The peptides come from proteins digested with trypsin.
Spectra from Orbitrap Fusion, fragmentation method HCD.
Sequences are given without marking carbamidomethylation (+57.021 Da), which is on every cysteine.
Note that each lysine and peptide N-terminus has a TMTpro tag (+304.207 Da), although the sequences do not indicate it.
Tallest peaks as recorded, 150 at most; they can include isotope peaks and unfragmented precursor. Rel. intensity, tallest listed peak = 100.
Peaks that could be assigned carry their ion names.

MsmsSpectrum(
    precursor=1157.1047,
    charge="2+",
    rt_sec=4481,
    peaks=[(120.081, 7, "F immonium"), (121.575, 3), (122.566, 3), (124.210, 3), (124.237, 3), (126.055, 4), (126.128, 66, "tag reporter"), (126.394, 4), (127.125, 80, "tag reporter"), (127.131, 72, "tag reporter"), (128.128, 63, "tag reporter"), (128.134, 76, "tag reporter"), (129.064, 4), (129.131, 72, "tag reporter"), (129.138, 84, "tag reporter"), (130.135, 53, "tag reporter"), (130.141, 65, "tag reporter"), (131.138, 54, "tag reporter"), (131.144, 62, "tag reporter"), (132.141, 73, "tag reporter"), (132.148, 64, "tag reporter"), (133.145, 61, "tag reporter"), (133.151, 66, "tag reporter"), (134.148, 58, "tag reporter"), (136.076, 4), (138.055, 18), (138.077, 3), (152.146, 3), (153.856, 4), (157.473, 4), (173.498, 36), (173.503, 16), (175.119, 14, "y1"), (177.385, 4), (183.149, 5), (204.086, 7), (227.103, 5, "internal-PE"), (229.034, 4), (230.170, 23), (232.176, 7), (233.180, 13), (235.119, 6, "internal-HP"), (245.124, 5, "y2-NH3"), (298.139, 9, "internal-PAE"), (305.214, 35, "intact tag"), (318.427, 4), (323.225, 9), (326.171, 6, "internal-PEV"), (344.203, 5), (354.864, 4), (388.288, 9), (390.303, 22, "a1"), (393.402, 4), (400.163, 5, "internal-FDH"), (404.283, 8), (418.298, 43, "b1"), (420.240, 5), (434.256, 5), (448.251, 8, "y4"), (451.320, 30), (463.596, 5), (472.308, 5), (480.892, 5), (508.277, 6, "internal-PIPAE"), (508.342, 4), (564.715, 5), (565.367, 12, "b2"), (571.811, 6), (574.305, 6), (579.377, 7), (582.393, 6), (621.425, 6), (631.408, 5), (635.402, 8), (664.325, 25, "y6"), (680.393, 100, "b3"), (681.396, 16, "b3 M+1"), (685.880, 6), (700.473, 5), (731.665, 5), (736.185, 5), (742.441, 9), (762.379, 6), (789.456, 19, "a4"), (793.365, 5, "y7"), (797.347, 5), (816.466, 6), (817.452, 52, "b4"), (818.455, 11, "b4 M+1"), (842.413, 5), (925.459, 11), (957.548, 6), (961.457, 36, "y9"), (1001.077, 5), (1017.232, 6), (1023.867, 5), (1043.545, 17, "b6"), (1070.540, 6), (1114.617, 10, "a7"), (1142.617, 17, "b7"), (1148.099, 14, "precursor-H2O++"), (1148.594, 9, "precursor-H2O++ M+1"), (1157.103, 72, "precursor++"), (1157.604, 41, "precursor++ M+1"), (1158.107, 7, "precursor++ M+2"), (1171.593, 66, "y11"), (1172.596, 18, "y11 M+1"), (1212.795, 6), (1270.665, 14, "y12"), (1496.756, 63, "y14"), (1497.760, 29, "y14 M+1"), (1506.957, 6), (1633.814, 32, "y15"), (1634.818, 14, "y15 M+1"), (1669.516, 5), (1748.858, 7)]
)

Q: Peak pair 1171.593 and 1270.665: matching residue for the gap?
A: With a residue mass of 99.068, valine (V) matches the gap of 99.072.

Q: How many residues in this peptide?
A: 18 residues.

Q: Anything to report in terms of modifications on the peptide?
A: Negative.

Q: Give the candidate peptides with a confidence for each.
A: {"LFDHPEVPIPAESESVSR": "99%"}

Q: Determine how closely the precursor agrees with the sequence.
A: The m/z should be 1157.1059 in theory, so the error is -1.1 ppm.